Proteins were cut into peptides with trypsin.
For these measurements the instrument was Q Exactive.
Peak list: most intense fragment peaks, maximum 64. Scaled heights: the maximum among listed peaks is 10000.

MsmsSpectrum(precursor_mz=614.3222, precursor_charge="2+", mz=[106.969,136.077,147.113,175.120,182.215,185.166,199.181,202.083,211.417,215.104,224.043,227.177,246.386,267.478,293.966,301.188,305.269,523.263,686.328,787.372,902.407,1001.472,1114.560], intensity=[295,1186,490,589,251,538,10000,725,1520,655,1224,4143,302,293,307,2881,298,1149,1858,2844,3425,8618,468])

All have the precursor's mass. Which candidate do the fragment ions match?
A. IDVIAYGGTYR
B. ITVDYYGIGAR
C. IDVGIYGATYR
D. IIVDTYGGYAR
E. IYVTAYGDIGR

D (IIVDTYGGYAR). b and y ions with a match: 3 for A, 2 for B, 2 for C, 8 for D and 2 for E.

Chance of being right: 0.99
Assignments: Imm-Y at 136.077; y1 at 175.120; a2 at 199.181; int(VD) at 215.104; b2 at 227.177; y5 at 523.263; y6 at 686.328; y7 at 787.372; y8 at 902.407; y9 at 1001.472; y10 at 1114.560